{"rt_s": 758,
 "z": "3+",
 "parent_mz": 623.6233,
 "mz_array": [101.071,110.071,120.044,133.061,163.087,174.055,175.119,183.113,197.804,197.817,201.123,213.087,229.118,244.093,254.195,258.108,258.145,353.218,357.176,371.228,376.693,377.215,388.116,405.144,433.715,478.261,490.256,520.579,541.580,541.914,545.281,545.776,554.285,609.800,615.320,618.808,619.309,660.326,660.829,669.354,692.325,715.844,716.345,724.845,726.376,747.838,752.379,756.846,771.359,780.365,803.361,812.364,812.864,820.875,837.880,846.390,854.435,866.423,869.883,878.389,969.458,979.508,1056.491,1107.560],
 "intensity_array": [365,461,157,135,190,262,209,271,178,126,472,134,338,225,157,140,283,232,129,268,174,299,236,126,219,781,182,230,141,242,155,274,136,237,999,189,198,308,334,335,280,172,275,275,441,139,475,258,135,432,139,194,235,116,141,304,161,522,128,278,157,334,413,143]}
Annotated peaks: 175.119 y(1) +R, 377.215 y(3) +TT, 478.261 y(4) +T, 615.320 y(5) +H, 752.379 y(6) +H, 376.693 y(6)²⁺, 866.423 y(7) +N, 433.715 y(7)²⁺, 979.508 y(8) +L, 490.256 y(8)²⁺, 1107.560 y(9) +Q, 554.285 y(9)²⁺, 618.808 y(10)²⁺ +E, 692.325 y(11)²⁺ +M[Oxidation], 756.846 y(12)²⁺ +E, 820.875 y(13)²⁺ +Q, 878.389 y(14)²⁺ +D, 229.118 b(2) +LD, 357.176 b(3) +Q, 545.281 y(9)-H2O²⁺, 545.776 y(9)-NH3²⁺, 609.800 y(10)-H2O²⁺, 660.326 y(11)-CH4SO²⁺, 724.845 y(12)-CH4SO²⁺, 747.838 y(12)-H2O²⁺, 812.364 y(13)-NH3²⁺, 846.390 y(14)-CH4SO²⁺, 869.883 y(14)-NH3²⁺, 201.123 a(2), 244.093 internal DQ, 258.108 internal QE, 405.144 internal QEM[Oxidation], 101.071 Imm-Q, 110.071 Imm-H, 619.309 y(10)²⁺+i, 660.829 y(11)-CH4SO²⁺+i, 812.864 y(13)-NH3²⁺+i
Top candidate: LDQEM[Oxidation]EQLNHHTTTR [99%]
Mods: oxidation on M5
Calculated mass: 1867.8483 Da
Mass error: -0.1 ppm
Taxon: Homo sapiens
Precursor neutral mass: 1867.848 Da

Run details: The biological material was derived from Homo sapiens. Conditions of this sample: strain: HEK293; material: cells; extract: total proteome; method: SILAC labelling; fraction: 13. The protease here was trypsin. Peptides were fragmented with HCD.